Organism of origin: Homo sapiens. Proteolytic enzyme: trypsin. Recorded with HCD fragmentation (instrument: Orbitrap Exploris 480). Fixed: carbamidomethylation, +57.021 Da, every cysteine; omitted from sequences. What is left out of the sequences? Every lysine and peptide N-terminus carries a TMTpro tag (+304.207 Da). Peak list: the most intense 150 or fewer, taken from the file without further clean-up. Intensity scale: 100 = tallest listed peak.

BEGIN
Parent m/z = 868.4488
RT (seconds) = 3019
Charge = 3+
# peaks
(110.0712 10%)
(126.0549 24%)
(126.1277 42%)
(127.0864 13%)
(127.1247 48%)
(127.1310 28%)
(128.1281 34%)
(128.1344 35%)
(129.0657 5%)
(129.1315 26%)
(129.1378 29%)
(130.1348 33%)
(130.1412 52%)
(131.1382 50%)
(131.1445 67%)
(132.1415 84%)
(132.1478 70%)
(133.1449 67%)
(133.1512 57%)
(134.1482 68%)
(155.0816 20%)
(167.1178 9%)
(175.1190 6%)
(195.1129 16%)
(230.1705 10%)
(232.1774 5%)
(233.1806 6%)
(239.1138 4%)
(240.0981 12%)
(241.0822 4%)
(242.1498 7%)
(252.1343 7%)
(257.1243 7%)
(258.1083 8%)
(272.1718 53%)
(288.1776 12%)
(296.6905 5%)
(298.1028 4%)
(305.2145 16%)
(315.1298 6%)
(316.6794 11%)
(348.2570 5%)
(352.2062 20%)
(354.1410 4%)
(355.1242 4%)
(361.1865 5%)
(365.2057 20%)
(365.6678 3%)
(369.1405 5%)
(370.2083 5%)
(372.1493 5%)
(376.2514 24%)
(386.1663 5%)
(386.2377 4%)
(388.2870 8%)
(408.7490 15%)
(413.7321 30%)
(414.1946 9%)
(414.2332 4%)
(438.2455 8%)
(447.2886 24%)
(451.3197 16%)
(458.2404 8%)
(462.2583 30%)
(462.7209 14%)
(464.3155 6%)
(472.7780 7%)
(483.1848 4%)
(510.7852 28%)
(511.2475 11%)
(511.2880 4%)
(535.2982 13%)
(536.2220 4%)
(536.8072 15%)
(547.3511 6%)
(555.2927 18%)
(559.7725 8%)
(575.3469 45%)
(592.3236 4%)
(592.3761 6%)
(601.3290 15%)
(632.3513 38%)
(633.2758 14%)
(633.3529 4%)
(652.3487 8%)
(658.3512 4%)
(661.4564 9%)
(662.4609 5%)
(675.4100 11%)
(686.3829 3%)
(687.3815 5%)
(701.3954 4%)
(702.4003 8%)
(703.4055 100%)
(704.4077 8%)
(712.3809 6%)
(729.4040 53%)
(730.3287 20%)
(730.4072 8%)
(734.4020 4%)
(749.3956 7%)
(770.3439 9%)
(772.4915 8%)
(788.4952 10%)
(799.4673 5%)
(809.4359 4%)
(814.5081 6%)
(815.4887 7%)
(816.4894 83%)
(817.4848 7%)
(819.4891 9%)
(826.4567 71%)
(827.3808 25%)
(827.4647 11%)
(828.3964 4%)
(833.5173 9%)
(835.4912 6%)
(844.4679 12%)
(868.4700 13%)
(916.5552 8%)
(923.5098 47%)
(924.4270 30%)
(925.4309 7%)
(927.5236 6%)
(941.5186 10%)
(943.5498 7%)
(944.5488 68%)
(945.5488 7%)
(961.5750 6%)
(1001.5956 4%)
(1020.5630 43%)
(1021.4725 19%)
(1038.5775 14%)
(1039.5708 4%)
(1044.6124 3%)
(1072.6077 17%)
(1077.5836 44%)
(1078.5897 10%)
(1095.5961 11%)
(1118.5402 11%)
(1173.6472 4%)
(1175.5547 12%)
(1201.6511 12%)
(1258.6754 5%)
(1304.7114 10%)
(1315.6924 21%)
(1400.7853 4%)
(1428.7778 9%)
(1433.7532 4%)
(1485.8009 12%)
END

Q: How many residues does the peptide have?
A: It has 22 residues.

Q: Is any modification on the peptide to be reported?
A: Yes, the peptide has phosphorylation on S20.

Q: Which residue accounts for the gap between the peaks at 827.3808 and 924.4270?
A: With a residue mass of 97.0528, proline (P) matches the gap of 97.0462.

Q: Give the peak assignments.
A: y1 (175.1190) | y2 (272.1718) | y4 (536.2220) | y5 (633.2758) | y6 (730.3287) | y6^2 (365.6678) | y7 (827.3808) | y7^2 (414.1946) | y8 (924.4270) | y8^2 (462.7209) | y9^2 (511.2475) | y10 (1118.5402) | y10^2 (559.7725) | y11 (1175.5547) | b1 (376.2514) | b2 (447.2886) | b3 (575.3469) | b4 (703.4055) | b5 (816.4894) | b6 (944.5488) | b7 (1072.6077) | b8 (1201.6511) | b9 (1258.6754) | b10 (1315.6924) | b11 (1428.7778) | b12 (1485.8009) | y4-98 (438.2455) | y5-98 (535.2982) | y6-98 (632.3513) | y6-98^2 (316.6794) | y7-98 (729.4040) | y7-98^2 (365.2057) | y8-98 (826.4567) | y8-98^2 (413.7321) | y9-98 (923.5098) | y9-98^2 (462.2583) | y10-98 (1020.5630) | y10-98^2 (510.7852) | y11-98 (1077.5836) | y14-98 (1304.7114) | y15-98 (1433.7532) | b4-17 (686.3829) | b5-17 (799.4673) | b6-17 (927.5236) | a1 (348.2570) | a3 (547.3511) | a4 (675.4100) | a5 (788.4952) | a6 (916.5552) | a7 (1044.6124) | a8 (1173.6472) | a11 (1400.7853) | int. GP-28 (127.0864) | int. GP (155.0816) | int. PP-28 (167.1178) | int. PP (195.1129) | int. QE-18 (240.0981) | int. QL (242.1498) | int. GPP (252.1343) | int. QQ (257.1243) | int. QE (258.1083) | int. QEG (315.1298) | int. QQL (370.2083) | int. QEGG (372.1493) | int. QQE (386.1663) | tag ion (305.2145) | reporter ion (126.1277) | reporter ion (127.1247) | reporter ion (127.1310) | reporter ion (128.1281) | reporter ion (128.1344) | reporter ion (129.1315) | reporter ion (129.1378) | reporter ion (130.1348) | reporter ion (130.1412) | reporter ion (131.1382) | reporter ion (131.1445) | reporter ion (132.1415) | reporter ion (132.1478) | reporter ion (133.1449) | reporter ion (133.1512) | reporter ion (134.1482) | y8-98^2 isotope (414.2332) | y10-98^2 isotope (511.2880) | y6-98 isotope (633.3529) | b4 isotope (704.4077) | y7-98 isotope (730.4072) | y8-98 isotope (827.4647) | y8 isotope (925.4309) | b6 isotope (945.5488) | y11-98 isotope (1078.5897)

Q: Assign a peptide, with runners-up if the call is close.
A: AAQQLQQEGGLGPPPPPPPS[+79.9663]PR, probability 99%